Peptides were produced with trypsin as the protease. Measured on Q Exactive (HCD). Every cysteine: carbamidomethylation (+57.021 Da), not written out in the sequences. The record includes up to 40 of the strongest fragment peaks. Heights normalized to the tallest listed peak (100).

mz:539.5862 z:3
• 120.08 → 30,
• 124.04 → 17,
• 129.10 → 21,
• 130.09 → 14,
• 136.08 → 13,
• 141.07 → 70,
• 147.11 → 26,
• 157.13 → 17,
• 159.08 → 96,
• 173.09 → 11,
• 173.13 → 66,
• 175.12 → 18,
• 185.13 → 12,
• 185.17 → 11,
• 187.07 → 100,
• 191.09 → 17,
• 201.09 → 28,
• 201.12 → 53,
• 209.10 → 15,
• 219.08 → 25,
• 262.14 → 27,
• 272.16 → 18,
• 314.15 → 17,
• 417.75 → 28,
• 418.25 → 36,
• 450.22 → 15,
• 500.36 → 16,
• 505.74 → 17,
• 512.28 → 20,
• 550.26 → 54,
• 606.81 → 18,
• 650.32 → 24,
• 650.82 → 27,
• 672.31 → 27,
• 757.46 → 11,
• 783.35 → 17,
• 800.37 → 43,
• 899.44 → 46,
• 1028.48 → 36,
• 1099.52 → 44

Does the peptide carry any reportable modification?
None to report.

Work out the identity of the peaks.
147.11 y1 | 262.14 y2 | 512.28 y4 | 672.31 y5 | 800.37 y6 | 899.44 y7 | 450.22 y7^2+ | 1028.48 y8 | 1099.52 y9 | 550.26 y9^2+ | 606.81 y10^2+ | 650.32 y11^2+ | 187.07 b2 | 129.10 y1-H2O | 130.09 y1-NH3 | 783.35 y6-NH3 | 505.74 y8-H2O^2+ | 159.08 a2 | 157.13 int LA-CO | 173.09 int AE-CO | 173.13 int SL-CO | 185.13 int LA | 191.09 int MS-CO | 201.09 int AE | 201.12 int SL | 219.08 int MS | 272.16 int SLA | 650.82 y11^2+ isotope

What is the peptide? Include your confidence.
GEMSLAEVQCHLDK
Confidence: 99%

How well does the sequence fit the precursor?
From the calculated m/z, 539.5851, an error of +2.1 ppm follows.

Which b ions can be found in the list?
b2.

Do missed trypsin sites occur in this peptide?
No.